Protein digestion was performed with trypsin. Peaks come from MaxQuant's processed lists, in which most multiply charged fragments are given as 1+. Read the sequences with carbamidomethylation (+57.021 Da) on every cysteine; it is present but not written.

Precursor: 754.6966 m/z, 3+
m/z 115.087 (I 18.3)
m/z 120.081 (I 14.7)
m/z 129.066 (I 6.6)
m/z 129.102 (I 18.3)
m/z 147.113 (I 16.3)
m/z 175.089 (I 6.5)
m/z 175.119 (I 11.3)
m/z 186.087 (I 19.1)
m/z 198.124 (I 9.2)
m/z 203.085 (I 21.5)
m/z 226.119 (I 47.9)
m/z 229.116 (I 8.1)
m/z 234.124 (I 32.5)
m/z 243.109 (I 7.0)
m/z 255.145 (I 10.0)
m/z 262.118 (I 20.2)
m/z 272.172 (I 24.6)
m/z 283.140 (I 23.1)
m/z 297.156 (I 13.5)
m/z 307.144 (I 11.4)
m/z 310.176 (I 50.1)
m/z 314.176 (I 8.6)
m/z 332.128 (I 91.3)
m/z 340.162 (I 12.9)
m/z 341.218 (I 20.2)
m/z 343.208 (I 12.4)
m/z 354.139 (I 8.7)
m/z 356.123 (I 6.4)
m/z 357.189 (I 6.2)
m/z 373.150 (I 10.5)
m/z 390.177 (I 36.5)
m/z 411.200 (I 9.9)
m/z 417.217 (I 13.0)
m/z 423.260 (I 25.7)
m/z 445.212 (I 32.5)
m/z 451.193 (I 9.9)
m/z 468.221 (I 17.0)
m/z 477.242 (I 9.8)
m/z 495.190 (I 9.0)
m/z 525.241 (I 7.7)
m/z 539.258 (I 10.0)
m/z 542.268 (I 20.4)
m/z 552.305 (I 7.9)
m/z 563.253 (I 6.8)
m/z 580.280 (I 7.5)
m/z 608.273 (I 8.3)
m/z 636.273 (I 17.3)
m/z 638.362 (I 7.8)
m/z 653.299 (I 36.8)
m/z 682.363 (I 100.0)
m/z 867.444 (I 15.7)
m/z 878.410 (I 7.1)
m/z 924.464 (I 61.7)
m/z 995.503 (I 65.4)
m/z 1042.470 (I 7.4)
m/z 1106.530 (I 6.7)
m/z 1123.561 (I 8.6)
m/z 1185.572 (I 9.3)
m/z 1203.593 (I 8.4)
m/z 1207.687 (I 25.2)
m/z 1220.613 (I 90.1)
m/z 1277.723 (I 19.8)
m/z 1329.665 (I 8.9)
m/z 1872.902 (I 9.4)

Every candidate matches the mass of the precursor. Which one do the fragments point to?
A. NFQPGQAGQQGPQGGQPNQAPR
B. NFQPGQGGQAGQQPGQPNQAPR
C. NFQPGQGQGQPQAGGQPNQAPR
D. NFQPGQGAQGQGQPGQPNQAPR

NFQPGQGQGQPQAGGQPNQAPR, option C.

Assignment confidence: 0.99
Fragment ions:
| m/z | ion |
|---|---|
| 120.081 | imm F |
| 129.066 | internal-AG |
| 175.119 | y1 |
| 186.087 | internal-GQ |
| 198.124 | internal-QP-28 |
| 226.119 | internal-QP |
| 234.124 | a2 |
| 243.109 | internal-NQ |
| 255.145 | y2-17 |
| 262.118 | b2 |
| 272.172 | y2 |
| 283.140 | internal-QPG |
| 297.156 | internal-PQA |
| 340.162 | internal-QPN |
| 343.208 | y3 |
| 373.150 | b3-17 |
| 390.177 | b3 |
| 411.200 | internal-QPGQ |
| 468.221 | internal-QPNQ |
| 525.241 | internal-PGQGQG |
| 539.258 | internal-PQAGGQ |
| 682.363 | y6 |
| 867.444 | y8 |
| 924.464 | y9 |
| 995.503 | y10 |
| 1042.470 | b10 |
| 1106.530 | y11-17 |
| 1123.561 | y11 |
| 1203.593 | y12-17 |
| 1220.613 | y12 |
| 1872.902 | y19 |